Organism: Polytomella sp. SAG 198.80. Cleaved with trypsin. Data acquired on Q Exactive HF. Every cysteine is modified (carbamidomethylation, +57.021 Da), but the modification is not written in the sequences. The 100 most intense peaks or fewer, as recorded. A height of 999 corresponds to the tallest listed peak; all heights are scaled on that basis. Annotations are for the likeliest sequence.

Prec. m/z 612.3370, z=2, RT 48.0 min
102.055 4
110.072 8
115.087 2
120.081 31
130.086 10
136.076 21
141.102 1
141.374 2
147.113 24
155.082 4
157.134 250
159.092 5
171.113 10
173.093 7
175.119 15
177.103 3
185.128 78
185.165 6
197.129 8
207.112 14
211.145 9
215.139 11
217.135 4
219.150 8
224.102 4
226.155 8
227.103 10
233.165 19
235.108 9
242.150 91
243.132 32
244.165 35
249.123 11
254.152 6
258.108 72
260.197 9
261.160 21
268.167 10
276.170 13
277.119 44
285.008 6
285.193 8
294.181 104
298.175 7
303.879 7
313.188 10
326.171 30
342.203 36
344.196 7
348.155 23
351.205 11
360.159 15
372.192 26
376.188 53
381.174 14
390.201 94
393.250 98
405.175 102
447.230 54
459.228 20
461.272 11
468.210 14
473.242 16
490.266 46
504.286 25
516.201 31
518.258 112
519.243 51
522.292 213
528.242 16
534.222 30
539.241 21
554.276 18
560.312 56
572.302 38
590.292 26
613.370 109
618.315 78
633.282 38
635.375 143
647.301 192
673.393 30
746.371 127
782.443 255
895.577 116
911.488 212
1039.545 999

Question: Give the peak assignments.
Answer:
ion	m/z
y1 +K	147.113
y2 +F	294.181
y3 +V	393.250
y4 +E	522.292
y5 +I	635.375
y6 +F	782.443
y7 +E	911.488
y9 +GA	1039.545
b2 +AI	185.128
b3 +G	242.150
b4 +A	313.188
y1-NH3	130.086
y2-H2O	276.170
y4-H2O	504.286
a2	157.134
a4	285.193
internal IG	171.113
internal IE-CO	215.139
internal FI-CO	233.165
internal IE	243.132
internal EF-CO	249.123
internal GAE	258.108
internal FI	261.160
internal EF	277.119
internal IEV	342.203
internal AEF	348.155
internal EFI-H2O	372.192
internal EVF	376.188
internal EFI	390.201
internal GAEF	405.175
internal EFIE	519.243
Imm-E	102.055
Imm-F	120.081

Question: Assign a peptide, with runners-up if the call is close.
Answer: AIGAEFIEVFK (confidence 0.99)

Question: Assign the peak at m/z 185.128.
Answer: The m/z 185.128 peak is b2, meaning the first 2 residues (AI), charge 1+.